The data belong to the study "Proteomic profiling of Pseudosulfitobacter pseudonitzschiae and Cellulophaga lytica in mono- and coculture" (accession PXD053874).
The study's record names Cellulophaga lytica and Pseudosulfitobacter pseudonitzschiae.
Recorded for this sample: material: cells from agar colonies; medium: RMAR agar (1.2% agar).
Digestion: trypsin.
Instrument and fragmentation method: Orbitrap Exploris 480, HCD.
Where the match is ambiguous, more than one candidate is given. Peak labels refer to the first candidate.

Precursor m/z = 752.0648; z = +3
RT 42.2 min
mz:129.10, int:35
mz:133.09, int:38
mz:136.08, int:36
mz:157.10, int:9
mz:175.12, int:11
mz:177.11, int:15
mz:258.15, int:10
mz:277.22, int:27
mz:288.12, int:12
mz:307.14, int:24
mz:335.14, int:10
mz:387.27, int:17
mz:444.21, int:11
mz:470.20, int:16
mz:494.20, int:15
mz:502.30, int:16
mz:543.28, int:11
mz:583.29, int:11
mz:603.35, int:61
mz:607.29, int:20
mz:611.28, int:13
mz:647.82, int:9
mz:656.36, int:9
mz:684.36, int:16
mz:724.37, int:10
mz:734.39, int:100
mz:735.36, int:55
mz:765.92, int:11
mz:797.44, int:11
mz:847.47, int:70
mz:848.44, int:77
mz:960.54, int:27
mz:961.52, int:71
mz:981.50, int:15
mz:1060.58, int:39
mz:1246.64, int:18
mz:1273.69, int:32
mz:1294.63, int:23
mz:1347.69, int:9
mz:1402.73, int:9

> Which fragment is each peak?
136.08: immonium Y | 175.12: y1 | 258.15: int(KE) | 307.14: a4 | 335.14: b4 | 387.27: y3 | 502.30: y4 | 583.29: a6 | 603.35: y5 | 611.28: b6 | 647.82: b12(2+) | 724.37: b7 | 734.39: y6 | 765.92: y13(2+) | 847.47: y7 | 981.50: b9 | 1273.69: y11 | 1294.63: b12 | 1402.73: y12

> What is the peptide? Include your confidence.
  GGGYYLIKEPSEILMTDVIR	very high

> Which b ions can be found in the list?
b4, b6, b7, b9 and b12.

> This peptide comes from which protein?
Transcriptional regulator, BadM/Rrf2 family (Celly_1967, F0RD88, Cellulophaga lytica), residues 61 to 80.